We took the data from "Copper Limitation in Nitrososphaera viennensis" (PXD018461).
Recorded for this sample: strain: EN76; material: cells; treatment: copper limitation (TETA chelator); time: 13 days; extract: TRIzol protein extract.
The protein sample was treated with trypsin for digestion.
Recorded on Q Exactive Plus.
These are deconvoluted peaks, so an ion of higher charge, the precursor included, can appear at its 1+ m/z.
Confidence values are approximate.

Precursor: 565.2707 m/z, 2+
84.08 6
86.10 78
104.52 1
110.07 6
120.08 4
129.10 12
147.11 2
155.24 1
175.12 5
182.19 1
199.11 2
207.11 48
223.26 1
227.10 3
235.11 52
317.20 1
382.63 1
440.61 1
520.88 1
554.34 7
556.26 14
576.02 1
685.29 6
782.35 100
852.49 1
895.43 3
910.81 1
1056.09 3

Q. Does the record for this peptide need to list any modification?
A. Modifications to report: none.

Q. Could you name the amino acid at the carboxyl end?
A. Arginine, written R.

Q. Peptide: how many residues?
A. Peptide length = 9 residues.

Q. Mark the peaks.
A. y1+ 175.12 | y4+ 556.26 | y5+ 685.29 | y6+ 782.35 | y7+ 895.43 | b2+ 235.11 | a2+ 207.11 | internal PE-CO 199.11 | internal PE 227.10 | imm. L/I 86.10 | imm. F 120.08

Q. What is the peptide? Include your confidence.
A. SFIPESYMR 0.99

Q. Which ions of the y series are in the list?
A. y1, y4, y5, y6 and y7.

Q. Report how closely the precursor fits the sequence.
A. Calc. m/z 565.2710, error -0.5 ppm.

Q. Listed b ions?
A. b2.

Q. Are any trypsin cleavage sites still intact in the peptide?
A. No missed sites.